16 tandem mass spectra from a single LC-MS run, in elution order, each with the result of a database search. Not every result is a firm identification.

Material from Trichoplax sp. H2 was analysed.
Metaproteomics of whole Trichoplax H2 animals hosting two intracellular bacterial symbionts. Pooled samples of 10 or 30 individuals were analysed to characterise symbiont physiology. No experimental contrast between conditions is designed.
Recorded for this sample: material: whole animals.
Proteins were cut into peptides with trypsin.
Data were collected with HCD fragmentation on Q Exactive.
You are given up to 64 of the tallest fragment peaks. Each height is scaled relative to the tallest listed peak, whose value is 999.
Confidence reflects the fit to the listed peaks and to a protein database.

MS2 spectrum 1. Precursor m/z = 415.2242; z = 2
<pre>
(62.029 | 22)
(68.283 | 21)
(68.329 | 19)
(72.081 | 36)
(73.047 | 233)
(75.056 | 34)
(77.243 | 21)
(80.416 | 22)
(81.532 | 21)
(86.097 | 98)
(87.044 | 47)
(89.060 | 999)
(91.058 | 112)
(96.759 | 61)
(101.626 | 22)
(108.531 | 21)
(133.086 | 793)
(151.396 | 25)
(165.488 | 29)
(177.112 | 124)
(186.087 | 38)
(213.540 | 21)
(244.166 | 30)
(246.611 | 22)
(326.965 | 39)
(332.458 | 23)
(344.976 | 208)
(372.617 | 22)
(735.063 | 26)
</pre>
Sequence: unidentified

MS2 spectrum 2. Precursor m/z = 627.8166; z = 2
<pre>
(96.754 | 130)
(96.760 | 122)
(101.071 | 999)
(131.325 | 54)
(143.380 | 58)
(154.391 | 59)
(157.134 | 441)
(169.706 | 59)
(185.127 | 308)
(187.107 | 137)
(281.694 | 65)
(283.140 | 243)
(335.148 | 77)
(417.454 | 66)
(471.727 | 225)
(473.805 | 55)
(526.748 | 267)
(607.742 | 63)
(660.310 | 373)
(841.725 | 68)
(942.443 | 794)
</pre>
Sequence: ALQPGQPVEC[+57.0215]R
Probability correct: 90%
PTMs: carbamidomethylation on C10; Theoretical neutral mass: 1253.6187 Da; Cleavages seen: 4 of 10; Order not fixed by the main ion series: A1-L2, P4-Q6, P7-E9, C10-R11
Fragment matches:
imm Q 101.07
a2 157.13
b2 185.13
QPG internal 283.14
y2 335.15
y8^2 471.73
y9-H2O^2 526.75
y5 660.31
y8 942.44

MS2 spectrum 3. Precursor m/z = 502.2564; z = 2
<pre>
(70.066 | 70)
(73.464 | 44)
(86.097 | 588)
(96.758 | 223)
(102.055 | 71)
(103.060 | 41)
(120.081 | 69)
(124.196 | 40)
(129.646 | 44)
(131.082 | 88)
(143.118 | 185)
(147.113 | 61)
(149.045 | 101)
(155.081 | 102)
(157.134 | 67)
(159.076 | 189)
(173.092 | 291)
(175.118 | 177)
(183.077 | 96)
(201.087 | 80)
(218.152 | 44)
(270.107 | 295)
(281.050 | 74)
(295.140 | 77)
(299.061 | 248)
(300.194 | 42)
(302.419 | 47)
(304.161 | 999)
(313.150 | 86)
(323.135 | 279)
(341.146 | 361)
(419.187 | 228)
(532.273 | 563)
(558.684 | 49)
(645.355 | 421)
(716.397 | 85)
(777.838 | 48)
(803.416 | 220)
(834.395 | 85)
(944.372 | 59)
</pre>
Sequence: EASAIIDER
Probability correct: 99%
PTMs: none; Theoretical neutral mass: 1002.4982 Da; Cleavages seen: 7 of 8; Order not fixed by the main ion series: E1-A2
Fragment matches:
imm L/I 86.10
a1 102.06
AS-CO internal 131.08
AS internal 159.08
a2 173.09
y1 175.12
b2-H2O 183.08
b2 201.09
b3-H2O 270.11
y2 304.16
b4-H2O 341.15
y3 419.19
y4 532.27
y5 645.36
y6 716.40
y7 803.42

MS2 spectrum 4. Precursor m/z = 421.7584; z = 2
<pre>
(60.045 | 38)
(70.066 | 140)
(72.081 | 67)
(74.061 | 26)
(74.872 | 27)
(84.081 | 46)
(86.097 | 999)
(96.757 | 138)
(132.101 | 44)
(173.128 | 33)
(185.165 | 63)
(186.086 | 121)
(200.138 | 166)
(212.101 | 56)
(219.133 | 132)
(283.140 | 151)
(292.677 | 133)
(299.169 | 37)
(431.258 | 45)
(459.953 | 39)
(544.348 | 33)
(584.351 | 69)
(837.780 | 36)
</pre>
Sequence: ANIIGQVK
Probability correct: 45%
Other possibilities: other (confidence 55%)
Fragment matches:
imm V 72.08
imm K-NH3 84.08
imm L/I 86.10
b2 186.09
b3 299.17
y4 431.26
y5 544.35

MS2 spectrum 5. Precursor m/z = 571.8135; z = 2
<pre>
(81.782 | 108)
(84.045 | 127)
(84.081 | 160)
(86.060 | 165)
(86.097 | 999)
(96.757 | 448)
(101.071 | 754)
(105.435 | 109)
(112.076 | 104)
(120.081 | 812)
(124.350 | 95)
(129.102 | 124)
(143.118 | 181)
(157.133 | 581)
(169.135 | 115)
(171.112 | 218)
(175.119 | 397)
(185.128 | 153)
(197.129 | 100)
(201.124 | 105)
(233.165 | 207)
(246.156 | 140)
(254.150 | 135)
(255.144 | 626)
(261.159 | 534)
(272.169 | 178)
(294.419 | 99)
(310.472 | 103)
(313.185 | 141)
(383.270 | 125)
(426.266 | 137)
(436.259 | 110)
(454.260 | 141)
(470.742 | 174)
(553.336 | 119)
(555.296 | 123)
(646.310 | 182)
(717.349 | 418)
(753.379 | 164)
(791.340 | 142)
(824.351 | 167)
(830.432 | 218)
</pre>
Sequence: ALQLAEENVR
Probability correct: 70%
Other possibilities: other (confidence 30%)
Fragment matches:
imm E-H2O 84.05
imm L/I 86.10
imm Q 101.07
a2 157.13
y1 175.12
b2 185.13
b3 313.19
b4 426.27
y8-H2O^2 470.74
y5 646.31
y6 717.35
y7 830.43

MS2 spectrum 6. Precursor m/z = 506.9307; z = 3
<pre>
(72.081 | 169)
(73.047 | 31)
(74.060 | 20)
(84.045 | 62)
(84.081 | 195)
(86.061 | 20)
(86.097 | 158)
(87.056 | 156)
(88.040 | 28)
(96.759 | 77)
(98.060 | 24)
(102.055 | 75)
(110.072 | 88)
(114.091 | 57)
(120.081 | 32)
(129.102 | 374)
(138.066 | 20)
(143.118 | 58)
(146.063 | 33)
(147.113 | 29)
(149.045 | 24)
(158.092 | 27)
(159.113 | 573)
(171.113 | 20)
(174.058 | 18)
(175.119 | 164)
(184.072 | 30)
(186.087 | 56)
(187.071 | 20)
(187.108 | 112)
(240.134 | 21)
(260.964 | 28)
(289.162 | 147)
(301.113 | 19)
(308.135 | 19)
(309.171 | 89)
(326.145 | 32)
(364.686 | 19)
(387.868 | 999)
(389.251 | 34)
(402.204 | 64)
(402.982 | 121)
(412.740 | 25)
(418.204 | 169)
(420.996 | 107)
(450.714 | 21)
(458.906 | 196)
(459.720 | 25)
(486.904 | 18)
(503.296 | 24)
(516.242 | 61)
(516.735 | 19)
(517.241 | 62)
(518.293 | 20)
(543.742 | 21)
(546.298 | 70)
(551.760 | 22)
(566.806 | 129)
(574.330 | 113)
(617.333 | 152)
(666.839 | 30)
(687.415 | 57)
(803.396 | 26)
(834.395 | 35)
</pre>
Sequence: SVAEKGISNDELTR
Probability correct: 70%
Other possibilities: other (confidence 30%)
Fragment matches:
imm V 72.08
imm T 74.06
imm E-H2O 84.05
imm K-NH3 84.08
imm L/I 86.10
imm N 87.06
imm D 88.04
imm E 102.06
y1-NH3 158.09
a2 159.11
y1 175.12
b2 187.11
b3-H2O 240.13
y3 389.25
y4 518.29
y10^2 566.81
y12^2 666.84
y7 834.40

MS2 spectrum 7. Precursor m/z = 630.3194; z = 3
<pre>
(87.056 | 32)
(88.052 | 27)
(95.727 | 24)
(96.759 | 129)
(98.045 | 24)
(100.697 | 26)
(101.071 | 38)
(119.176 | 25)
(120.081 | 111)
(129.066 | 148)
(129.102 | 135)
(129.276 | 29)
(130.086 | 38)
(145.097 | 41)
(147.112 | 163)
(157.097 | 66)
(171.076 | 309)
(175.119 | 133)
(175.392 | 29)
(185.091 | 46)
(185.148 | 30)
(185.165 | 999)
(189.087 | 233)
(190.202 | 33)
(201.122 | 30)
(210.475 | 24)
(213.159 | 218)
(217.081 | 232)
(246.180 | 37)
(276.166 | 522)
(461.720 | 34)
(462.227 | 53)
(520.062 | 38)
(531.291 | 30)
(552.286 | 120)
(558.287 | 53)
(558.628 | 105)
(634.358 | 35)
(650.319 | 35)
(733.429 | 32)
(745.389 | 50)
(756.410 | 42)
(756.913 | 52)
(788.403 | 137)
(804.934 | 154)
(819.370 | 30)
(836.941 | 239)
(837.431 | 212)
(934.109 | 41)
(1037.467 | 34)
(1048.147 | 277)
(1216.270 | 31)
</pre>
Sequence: TDPSGRTPENTVM[+15.9949]LQVK
Probability correct: 90%
PTMs: oxidation on M13; Theoretical neutral mass: 1887.9360 Da; Cleavages seen: 6 of 16; Order not fixed by the main ion series: T1-D2, S4-T11, M13-Q15
Fragment matches:
imm N 87.06
imm Q 101.07
y1-H2O 129.10
y1-NH3 130.09
y1 147.11
a2 189.09
b2 217.08
y2 246.18
y5 634.36
y6 733.43
y14-CH4SO^2 756.41
y14-CH4SO^2 13C 756.91
y14^2 788.40
y15-CH4SO^2 804.93
y15^2 836.94
b10-H2O 1037.47

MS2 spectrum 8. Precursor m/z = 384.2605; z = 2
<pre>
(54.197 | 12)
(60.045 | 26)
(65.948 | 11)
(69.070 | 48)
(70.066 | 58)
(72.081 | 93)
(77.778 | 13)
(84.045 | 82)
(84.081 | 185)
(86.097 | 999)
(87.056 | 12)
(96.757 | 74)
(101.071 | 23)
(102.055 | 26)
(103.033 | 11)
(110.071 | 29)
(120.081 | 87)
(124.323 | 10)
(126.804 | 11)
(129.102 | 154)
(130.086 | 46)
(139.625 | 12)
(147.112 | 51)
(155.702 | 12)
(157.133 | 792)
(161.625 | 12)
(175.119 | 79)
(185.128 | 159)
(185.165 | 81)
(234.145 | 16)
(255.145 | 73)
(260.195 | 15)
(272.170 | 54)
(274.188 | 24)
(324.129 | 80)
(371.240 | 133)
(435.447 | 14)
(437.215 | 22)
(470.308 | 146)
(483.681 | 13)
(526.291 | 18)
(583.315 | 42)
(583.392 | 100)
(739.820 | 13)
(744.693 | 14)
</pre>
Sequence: AIIVVPR
Probability correct: 99%
PTMs: none; Theoretical neutral mass: 766.5065 Da; Cleavages seen: 5 of 6; Order not fixed by the main ion series: A1-I2
Fragment matches:
imm P 70.07
imm V 72.08
imm L/I 86.10
a2 157.13
y1 175.12
b2 185.13
y2-NH3 255.15
y2 272.17
y3 371.24
y4 470.31
y5 583.39

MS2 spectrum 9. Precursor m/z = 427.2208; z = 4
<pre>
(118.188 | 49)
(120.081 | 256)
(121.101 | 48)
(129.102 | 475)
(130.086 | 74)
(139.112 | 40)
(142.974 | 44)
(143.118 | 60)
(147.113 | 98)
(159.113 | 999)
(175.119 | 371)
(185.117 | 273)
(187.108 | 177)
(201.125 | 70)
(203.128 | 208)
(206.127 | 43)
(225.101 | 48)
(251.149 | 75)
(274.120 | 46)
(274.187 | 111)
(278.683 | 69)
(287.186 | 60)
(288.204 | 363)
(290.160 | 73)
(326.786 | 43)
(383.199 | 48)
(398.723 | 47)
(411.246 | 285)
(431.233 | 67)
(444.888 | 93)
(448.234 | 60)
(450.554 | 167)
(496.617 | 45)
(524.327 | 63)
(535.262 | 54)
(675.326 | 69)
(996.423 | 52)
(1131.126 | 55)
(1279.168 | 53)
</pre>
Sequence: SVAVHSDVDSNALHVR
Probability correct: 90%
PTMs: none; Theoretical neutral mass: 1704.8543 Da; Cleavages seen: 7 of 15; Order not fixed by the main ion series: S1-V2, A3-V4, H5-D9, S10-A12
Fragment matches:
a2 159.11
y1 175.12
b2 187.11
y3^2 206.13
LH internal 251.15
y2 274.19
y7^2 398.72
y3 411.25
y12^3 450.55
y4 524.33
y12^2 675.33

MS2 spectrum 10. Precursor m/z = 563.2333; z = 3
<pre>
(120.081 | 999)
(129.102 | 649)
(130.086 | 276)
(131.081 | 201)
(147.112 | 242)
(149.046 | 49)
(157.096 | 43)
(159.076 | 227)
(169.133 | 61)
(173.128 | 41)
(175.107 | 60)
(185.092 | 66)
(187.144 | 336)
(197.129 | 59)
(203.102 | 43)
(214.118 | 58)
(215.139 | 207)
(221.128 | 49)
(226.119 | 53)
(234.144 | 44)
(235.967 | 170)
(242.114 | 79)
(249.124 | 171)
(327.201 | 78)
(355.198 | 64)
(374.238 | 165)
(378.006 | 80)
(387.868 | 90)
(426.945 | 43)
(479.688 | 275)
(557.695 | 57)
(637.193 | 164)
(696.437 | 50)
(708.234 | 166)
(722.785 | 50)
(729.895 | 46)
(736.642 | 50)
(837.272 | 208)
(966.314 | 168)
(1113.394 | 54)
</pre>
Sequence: unassigned

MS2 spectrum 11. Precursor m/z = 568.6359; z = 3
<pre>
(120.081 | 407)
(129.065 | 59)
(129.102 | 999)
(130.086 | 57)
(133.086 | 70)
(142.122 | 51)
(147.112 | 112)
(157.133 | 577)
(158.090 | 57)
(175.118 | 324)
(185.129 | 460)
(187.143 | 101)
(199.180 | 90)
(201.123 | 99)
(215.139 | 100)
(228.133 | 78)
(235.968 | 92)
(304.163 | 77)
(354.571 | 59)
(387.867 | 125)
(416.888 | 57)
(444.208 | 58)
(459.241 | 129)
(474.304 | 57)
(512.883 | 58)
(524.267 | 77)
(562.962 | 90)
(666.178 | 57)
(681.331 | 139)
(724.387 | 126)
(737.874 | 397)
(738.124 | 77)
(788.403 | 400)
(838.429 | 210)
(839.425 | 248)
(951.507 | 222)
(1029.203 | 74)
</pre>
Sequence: KTLLESDLNRTEER
Probability correct: 90%
PTMs: none; Theoretical neutral mass: 1702.8850 Da; Cleavages seen: 6 of 13; Order not fixed by the main ion series: L4-D7, L8-E12
Fragment matches:
y1-NH3 158.09
y1 175.12
y2 304.16
y7^2 459.24
prec-NH3^3 562.96
y11^2 681.33
y12^2 737.87
y13^2 788.40

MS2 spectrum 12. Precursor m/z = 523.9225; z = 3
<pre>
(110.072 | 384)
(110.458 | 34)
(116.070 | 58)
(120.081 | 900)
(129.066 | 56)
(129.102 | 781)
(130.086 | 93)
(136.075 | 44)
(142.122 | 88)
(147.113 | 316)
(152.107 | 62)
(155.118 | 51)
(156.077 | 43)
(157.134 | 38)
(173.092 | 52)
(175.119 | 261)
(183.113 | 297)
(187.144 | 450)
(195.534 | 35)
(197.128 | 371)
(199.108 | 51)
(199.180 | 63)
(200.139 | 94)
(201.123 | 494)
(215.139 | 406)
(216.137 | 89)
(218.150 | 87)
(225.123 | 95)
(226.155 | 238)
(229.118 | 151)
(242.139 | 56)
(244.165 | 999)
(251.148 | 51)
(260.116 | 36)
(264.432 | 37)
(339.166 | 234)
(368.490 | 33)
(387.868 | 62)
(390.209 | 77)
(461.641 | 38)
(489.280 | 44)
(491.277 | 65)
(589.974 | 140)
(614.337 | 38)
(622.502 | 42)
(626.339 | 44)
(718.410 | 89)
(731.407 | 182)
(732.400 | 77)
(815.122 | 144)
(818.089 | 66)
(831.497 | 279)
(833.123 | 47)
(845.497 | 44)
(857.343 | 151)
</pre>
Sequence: no peptide assigned

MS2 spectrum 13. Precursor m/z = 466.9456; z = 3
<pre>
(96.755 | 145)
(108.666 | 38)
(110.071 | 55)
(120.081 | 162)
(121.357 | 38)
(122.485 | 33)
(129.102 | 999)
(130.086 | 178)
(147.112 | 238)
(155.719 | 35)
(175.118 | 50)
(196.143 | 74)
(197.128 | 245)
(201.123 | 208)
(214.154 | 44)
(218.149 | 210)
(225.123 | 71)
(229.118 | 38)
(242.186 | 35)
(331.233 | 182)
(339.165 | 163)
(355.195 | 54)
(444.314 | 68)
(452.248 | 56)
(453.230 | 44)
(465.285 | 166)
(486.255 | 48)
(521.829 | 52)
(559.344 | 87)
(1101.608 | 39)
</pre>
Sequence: QLDIKELDILAK
Probability correct: 99%
PTMs: none; Theoretical neutral mass: 1397.8130 Da; Cleavages seen: 7 of 11; Order not fixed by the main ion series: Q1-D3, K5-L7
Fragment matches:
y1-H2O 129.10
y1-NH3 130.09
y1 147.11
y2-NH3 201.12
a2 214.15
y2 218.15
b2-NH3 225.12
LD internal 229.12
IK internal 242.19
y3 331.23
b3-H2O 339.17
b6-H2O^2 355.20
y4 444.31
b4-H2O 452.25
b4-NH3 453.23
y8^2 465.29
DIKE internal 486.26
y9^2 521.83
y5 559.34

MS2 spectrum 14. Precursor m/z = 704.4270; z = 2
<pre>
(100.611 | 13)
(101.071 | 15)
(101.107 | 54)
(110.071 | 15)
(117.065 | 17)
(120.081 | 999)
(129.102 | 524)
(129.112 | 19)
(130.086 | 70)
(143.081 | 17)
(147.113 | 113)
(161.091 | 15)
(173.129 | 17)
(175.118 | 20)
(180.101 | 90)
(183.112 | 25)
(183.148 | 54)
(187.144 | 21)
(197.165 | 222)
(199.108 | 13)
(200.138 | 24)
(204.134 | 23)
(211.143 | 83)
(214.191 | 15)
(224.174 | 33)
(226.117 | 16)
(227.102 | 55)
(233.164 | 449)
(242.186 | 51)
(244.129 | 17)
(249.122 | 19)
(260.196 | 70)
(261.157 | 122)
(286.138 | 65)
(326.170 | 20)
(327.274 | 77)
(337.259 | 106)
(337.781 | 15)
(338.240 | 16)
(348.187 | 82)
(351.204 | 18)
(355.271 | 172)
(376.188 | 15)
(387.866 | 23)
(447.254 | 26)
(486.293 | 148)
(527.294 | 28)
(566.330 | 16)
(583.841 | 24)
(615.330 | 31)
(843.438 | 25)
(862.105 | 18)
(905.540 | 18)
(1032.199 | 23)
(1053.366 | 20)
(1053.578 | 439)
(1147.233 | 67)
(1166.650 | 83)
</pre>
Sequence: KIIPLLDEPELK
Probability correct: 99%
PTMs: none; Theoretical neutral mass: 1406.8385 Da; Cleavages seen: 7 of 11; Order not fixed by the main ion series: K1-I2, P4-L5, L6-D7, P9-E10
Fragment matches:
a1 101.11
y1-H2O 129.10
y1-NH3 130.09
y1 147.11
a2 214.19
b2-H2O 224.17
b2 242.19
y2 260.20
a3 327.27
b3-H2O 337.26
b3-NH3 338.24
b3 355.27
y4 486.29
y9^2 527.29
y10^2 583.84
y5 615.33
y7 843.44
b8-NH3 905.54
y9 1053.58
y10 1166.65

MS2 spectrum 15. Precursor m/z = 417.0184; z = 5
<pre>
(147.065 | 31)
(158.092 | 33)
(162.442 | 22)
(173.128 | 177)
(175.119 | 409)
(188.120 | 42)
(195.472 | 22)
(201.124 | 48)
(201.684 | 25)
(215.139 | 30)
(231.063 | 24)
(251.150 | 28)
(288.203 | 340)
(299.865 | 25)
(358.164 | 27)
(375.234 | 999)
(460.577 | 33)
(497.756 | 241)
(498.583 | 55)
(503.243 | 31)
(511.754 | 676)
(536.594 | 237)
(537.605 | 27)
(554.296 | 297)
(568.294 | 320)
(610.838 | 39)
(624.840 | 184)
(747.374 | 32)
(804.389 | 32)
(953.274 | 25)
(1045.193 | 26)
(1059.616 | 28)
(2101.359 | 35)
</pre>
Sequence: GGKEEDRLHILEDDVSLR
Probability correct: 90%
PTMs: none; Theoretical neutral mass: 2080.0549 Da; Cleavages seen: 7 of 17; Order not fixed by the main ion series: G1-H9, E12-D14
Fragment matches:
y1-NH3 158.09
SL-CO internal 173.13
y1 175.12
y3^2 188.12
SL internal 201.12
DD internal 231.06
LH internal 251.15
y2 288.20
y3 375.23
b9-NH3^2 503.24
b9^2 511.75
b14^3 536.59
b10^2 568.29
b11^2 624.84
b14^2 804.39

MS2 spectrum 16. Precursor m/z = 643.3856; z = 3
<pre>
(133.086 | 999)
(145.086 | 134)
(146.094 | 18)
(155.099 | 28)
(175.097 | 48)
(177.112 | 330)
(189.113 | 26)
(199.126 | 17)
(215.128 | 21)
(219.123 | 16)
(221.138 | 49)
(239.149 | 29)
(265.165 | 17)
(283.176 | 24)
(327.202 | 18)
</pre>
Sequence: none found